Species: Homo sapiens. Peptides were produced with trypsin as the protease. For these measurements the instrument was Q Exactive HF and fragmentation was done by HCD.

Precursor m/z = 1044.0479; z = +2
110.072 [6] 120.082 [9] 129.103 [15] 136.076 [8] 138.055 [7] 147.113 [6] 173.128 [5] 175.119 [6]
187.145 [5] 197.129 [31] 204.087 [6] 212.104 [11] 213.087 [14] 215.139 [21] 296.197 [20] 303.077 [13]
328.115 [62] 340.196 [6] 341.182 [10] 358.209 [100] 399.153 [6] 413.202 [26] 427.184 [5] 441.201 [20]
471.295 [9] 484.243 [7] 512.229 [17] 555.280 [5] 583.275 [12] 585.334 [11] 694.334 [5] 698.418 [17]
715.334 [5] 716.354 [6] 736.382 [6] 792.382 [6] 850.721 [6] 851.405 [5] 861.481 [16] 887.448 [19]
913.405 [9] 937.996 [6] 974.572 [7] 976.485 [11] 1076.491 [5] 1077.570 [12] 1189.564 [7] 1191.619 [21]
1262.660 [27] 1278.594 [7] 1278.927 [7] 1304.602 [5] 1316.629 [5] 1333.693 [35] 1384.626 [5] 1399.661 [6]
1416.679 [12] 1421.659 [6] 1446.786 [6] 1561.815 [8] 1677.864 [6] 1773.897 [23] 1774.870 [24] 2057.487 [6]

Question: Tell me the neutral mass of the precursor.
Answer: The calculation (m/z − 1.00728) × 2 returns 2086.081 Da.

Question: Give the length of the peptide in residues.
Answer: It has 19 residues.

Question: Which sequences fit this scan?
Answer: LTVPDDIAANCIYLNIPNK
Assignment confidence: 99%
Lower-ranked matches: none

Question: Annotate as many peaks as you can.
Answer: [(129.10, "y1-H2O"), (136.08, "imm(Y)"), (147.11, "y1"), (187.15, "a2"), (197.13, "b2-H2O"), (212.10, "internal PN"), (213.09, "internal PD"), (215.14, "b2"), (296.20, "b3-H2O"), (328.12, "internal PDD"), (340.20, "y3-H2O"), (341.18, "y3-NH3"), (358.21, "y3"), (413.20, "internal TVPD"), (427.18, "internal VPDD"), (441.20, "internal PDDI"), (471.30, "y4"), (583.28, "internal PDDIAA"), (585.33, "y5"), (698.42, "y6"), (736.38, "b7-H2O"), (861.48, "y7"), (887.45, "y16^2"), (974.57, "y8"), (1077.57, "y9"), (1191.62, "y10"), (1262.66, "y11"), (1333.69, "y12"), (1446.79, "y13"), (1561.82, "y14"), (1773.90, "y16")]

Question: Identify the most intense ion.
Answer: The signal at m/z 358.209 is annotated y3: the last 3 residues (PNK), charge 1+.

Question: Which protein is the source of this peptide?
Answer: N(G),N(G)-dimethylarginine dimethylaminohydrolase 1 (DDAH1, O94760), residues 212 to 230.

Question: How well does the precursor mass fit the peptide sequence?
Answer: Compared with the calculated m/z (1044.0457), the error amounts to +2.1 ppm.